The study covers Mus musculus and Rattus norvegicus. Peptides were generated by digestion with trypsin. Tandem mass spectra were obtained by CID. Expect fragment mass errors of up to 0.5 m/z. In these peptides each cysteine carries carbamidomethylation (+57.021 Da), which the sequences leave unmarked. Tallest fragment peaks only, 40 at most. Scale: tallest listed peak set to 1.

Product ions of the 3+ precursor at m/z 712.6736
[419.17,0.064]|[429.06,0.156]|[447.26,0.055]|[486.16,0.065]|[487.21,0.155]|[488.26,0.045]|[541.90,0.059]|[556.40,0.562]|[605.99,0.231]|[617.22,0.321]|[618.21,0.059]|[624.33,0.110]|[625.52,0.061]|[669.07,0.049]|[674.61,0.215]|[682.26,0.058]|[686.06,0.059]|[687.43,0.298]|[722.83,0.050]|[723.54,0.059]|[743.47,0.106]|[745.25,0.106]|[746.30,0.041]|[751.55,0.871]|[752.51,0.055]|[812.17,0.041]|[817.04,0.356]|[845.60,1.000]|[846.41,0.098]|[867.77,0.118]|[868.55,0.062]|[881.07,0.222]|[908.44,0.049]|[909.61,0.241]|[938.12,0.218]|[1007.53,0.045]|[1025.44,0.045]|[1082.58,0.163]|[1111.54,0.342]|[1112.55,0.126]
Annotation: 487.21 is y4+, 624.33 is y5+, 1111.54 is y10+, 556.40 is y10++, 605.99 is y11++, 687.43 is y12++, 722.83 is y13++, 751.55 is y14++, 817.04 is y15++, 845.60 is y16++, 881.07 is y17++, 909.61 is y18++, 447.26 is b6+, 1025.44 is b12+, 429.06 is b6-H2O+, 486.16 is b7-H2O+, 617.22 is b8-H2O+, 745.25 is b10-H2O+, 908.44 is b11-H2O+, 419.17 is a6+, 938.12 is y19++ or b20++, 488.26 is y4+ isotope, 618.21 is b8-H2O+ isotope, 746.30 is b10-H2O+ isotope, 1112.55 is y10+ isotope
Sequence: GGFGGAGMGAYVPSGFVHPQSR
Confidence: 99%
PTMs: none
Formula: C95H138N28O27S
Calculated monoisotopic mass: 2135.0007 Da
Error: -0.8 ppm
Backbone bonds with an ion: 11 of 21
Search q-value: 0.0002
From protein: Rho GTPase-activating protein 32 (Arhgap32, Q811P8)
Protein positions: 2040-2061
Stretches of unproven order: G1-G4, P13-V17, P19-R22